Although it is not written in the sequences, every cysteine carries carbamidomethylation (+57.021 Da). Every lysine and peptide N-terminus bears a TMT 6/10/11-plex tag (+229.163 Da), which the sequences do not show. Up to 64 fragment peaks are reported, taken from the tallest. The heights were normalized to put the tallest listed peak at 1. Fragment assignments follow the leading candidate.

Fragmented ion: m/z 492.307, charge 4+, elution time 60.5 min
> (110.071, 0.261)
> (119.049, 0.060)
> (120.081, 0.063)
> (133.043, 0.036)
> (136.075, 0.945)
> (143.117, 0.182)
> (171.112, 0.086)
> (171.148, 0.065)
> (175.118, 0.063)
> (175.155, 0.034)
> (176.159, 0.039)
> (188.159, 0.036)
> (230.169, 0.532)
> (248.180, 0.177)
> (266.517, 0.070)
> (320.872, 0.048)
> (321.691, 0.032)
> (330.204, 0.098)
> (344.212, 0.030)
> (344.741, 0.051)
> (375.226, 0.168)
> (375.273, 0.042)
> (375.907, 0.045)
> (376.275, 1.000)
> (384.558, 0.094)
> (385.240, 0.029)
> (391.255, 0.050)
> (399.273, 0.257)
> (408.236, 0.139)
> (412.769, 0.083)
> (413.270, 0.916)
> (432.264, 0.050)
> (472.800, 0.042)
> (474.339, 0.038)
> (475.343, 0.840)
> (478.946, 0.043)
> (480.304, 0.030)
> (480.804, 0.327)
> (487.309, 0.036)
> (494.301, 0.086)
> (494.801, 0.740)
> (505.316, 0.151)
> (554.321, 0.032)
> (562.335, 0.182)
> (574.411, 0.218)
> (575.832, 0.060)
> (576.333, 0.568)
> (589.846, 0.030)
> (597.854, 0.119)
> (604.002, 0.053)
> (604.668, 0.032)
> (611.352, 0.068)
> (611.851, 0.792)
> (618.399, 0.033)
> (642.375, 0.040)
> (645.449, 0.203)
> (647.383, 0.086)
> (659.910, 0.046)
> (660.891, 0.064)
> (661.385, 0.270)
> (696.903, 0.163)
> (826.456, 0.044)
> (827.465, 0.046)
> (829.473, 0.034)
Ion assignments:
ion	m/z
immonium H	110.071
immonium Y	136.075
int. AV-CO	143.117
int. AV	171.112
tag ion	230.169
b4+++	330.204
b2++	344.741
y1	376.275
b5+++	384.558
b6+++	408.236
b3++	413.270
y2	475.343
b4++	494.801
y3	574.411
b5++	576.333
b6++	611.851
y4	645.449
b7++	661.385
b8++	696.903
Best candidate: KTHYYAVAVVK
Assignment confidence: 99%
Other contenders: -
Elemental formula: C85[13C]12H155N18[15N]3O21
Calculated mass: 1965.2020 Da
Bonds covered: 9 of 10
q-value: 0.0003
Protein: Serotransferrin (TF, A0ABI7XZV6)
Protein's organism: Felis catus
Observed mass: 1965.199 Da

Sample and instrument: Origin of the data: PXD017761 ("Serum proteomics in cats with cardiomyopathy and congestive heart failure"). Organism: Felis catus. Digest: trypsin. The mass spectrometer was Q Exactive.